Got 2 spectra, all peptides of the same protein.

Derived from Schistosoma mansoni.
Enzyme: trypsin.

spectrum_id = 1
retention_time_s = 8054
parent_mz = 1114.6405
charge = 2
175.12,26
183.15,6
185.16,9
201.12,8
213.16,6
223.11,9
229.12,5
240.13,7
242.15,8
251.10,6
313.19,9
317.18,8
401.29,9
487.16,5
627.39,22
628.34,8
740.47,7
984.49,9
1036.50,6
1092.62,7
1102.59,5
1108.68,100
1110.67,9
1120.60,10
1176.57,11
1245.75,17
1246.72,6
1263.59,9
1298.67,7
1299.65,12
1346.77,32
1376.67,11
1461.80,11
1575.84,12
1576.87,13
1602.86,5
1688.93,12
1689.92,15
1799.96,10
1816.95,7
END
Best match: KVAIQLNDTHPSLAIPELLR - 99%
What each peak is:
| m/z | ion |
|---|---|
| 175.12 | y1 |
| 401.29 | y3 |
| 627.39 | y5 |
| 740.47 | y6 |
| 1108.68 | y10 |
| 1245.75 | y11 |
| 1346.77 | y12 |
| 1461.80 | y13 |
| 1575.84 | y14 |
| 1688.93 | y15 |
| 1120.60 | b10 |
| 1799.96 | y16-NH3 |
| 1102.59 | b10-H2O |
| 1092.62 | a10 |
| 201.12 | int. SL |
| 242.15 | int. IQ |
| 313.19 | int. AIQ |
| 1689.92 | y15 M+1 |

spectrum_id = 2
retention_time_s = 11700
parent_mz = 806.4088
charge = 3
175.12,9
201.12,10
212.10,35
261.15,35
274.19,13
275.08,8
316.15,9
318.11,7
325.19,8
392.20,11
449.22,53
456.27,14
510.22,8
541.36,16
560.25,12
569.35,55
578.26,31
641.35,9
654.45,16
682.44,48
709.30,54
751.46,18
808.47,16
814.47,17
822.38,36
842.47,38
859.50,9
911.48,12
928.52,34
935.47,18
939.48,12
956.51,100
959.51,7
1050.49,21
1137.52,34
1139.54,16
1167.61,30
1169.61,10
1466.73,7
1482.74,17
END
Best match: RWLLLC[Carbamidomethyl]NPNLSDLIMEGMGGK - 99%
What each peak is:
| m/z | ion |
|---|---|
| 261.15 | y3 |
| 392.20 | y4 |
| 449.22 | y5 |
| 578.26 | y6 |
| 709.30 | y7 |
| 822.38 | y8 |
| 935.47 | y9 |
| 1050.49 | y10 |
| 1137.52 | y11 |
| 456.27 | b3 |
| 569.35 | b4 |
| 682.44 | b5 |
| 842.47 | b6 |
| 956.51 | b7 |
| 1167.61 | b9 |
| 1482.74 | b12 |
| 560.25 | y6-H2O |
| 939.48 | b7-NH3 |
| 911.48 | b15-H2O²⁺ |
| 541.36 | a4 |
| 654.45 | a5 |
| 814.47 | a6 |
| 928.52 | a7 |
| 201.12 | int. LS |
| 212.10 | int. NP |
| 275.08 | int. C[Carbamidomethyl]N |
| 316.15 | int. LSD |
| 318.11 | int. MEG |
| 325.19 | int. PNL |

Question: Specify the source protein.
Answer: Alpha-1,4 glucan phosphorylase (A0A3Q0KNL7).

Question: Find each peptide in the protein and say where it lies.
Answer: KVAIQLNDTHPSLAIPELLR (326-345), RWLLLCNPNLSDLIMEGMGGK (484-504).

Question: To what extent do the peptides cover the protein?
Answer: Sequence coverage: 41/841 residues, 5%.